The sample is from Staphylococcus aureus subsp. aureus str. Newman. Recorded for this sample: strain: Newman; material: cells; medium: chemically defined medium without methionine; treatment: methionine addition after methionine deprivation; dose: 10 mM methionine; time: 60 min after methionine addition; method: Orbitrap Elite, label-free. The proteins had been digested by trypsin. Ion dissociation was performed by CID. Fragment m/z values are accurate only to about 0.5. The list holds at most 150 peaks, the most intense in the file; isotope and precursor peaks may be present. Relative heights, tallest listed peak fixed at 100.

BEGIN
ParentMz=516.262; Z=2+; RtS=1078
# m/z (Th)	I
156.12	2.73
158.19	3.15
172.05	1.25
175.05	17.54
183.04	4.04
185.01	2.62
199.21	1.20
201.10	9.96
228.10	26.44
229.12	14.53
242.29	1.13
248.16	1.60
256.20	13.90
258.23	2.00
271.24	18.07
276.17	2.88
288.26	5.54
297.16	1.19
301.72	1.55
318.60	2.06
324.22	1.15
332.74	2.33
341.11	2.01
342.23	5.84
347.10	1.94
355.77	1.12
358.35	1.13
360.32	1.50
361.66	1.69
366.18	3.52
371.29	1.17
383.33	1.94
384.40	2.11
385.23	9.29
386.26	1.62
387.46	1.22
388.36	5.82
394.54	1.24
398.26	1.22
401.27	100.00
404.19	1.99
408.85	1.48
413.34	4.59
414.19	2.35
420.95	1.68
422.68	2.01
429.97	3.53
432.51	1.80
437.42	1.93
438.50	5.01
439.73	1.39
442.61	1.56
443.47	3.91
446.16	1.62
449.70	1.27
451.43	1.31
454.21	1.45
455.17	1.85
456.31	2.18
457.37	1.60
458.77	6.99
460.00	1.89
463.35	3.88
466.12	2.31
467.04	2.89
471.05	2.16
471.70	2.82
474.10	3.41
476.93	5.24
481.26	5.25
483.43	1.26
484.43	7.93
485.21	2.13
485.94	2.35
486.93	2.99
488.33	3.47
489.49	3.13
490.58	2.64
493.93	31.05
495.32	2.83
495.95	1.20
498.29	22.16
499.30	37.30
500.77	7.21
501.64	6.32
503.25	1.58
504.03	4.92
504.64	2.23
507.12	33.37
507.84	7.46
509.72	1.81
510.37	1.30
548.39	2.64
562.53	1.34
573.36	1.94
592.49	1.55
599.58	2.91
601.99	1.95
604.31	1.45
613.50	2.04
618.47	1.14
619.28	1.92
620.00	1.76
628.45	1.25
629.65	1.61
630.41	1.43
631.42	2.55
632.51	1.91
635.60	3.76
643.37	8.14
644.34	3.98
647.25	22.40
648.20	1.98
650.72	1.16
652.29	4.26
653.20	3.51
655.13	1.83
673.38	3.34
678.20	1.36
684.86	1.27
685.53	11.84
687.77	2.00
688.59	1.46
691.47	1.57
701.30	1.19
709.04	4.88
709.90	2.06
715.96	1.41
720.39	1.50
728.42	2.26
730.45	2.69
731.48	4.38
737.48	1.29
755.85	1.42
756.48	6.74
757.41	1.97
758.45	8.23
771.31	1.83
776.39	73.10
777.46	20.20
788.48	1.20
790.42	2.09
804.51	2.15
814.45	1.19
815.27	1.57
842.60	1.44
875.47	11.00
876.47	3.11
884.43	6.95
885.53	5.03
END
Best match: [Carbamidomethyl]-VVEYAHEK
Confidence: leaning
Close rivals: nothing close
Measured neutral mass: 1030.509 Da
Annotated peaks: y6 (776.39) | p-H2O^2 (507.12) | a2 (228.10) | y5 (647.25) | y6 M+1 (777.46) | b2 (256.20) | y7 (875.47) | b3 (385.23) | y6-H2O (758.45) | b6 (756.48) | y3 (413.34) | y7 M+1 (876.47) | y2 (276.17) | b4 (548.39) | y5 M+1 (648.20) | b6 M+1 (757.41) | b3 M+1 (386.26)